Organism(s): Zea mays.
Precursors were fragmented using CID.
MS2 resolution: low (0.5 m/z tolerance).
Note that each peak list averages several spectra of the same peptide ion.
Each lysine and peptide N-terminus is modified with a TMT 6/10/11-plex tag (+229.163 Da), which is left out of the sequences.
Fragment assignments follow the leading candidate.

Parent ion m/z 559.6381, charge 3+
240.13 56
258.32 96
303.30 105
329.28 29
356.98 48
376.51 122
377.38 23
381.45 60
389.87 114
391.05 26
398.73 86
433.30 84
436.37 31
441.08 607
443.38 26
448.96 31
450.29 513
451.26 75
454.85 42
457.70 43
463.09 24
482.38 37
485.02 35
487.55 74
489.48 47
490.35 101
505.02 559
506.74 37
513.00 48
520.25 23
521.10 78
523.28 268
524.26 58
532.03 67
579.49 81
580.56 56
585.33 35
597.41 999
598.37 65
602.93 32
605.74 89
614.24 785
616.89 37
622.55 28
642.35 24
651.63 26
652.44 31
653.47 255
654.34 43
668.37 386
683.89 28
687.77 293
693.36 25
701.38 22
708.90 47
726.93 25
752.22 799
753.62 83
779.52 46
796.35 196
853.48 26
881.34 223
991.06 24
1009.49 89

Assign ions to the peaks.
- 303.30: y_2
- 450.29: y_3
- 597.41: y_4
- 668.37: y_5
- 796.35: y_6
- 398.73: y_6++
- 513.00: y_8++
- 490.35: b_2
- 653.47: b_3
- 881.34: b_5
- 441.08: b_5++
- 1009.49: b_6
- 505.02: b_6++
- 614.24: b_8++
- 687.77: b_9++
- 752.22: b_10++
- 433.30: y_3-NH3
- 451.26: y_3 iso1
- 598.37: y_4 iso1
- 654.34: b_3 iso1

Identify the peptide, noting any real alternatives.
1. FIYVEQAFFQR (firm, 99%)

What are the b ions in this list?
b2, b3, b5, b6, b8, b9 and b10.